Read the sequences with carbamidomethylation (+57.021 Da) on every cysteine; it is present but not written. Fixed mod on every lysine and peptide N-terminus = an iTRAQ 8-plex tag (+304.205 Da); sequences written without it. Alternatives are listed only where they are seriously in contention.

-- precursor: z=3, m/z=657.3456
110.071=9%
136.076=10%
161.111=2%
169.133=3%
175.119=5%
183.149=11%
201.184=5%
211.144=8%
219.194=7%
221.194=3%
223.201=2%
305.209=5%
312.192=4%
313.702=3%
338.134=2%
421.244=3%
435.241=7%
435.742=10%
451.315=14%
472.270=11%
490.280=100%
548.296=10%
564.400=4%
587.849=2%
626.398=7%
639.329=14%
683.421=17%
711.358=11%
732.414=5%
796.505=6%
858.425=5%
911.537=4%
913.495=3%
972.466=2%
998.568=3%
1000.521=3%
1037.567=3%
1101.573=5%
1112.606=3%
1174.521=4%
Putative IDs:
1. GADYFNSDIGPQILR (99%)
Modified residues: only the fixed ones
Formula: C81[13C]7H136N23[15N]O27
Theoretical neutral mass: 1969.0212 Da
Precursor mass error: -3.2 ppm
Intensity explained: 27%
Backbone bonds with an ion: 9 of 14
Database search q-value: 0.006
Source protein: Ribulose bisphosphate carboxylase large chain (rbcL, Q9TK52)
Taxon: Phaeodactylum tricornutum
Precursor neutral mass: 1969.015 Da
Order taken from the database: G1-D3, P11-L14
Explained peaks: 175.119 is y1; 626.398 is y5; 313.702 is y5++; 683.421 is y6; 796.505 is y7; 911.537 is y8; 998.568 is y9; 1112.606 is y10; 548.296 is b3; 711.358 is b4; 858.425 is b5; 972.466 is b6; 1174.521 is b8; 136.076 is Y immonium

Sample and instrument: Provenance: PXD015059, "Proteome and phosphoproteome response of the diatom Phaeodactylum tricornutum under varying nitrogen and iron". The sample comes from Phaeodactylum tricornutum. Sample details: material: cells. The protease here was trypsin. Tandem mass spectra were obtained on LTQ Orbitrap Velos.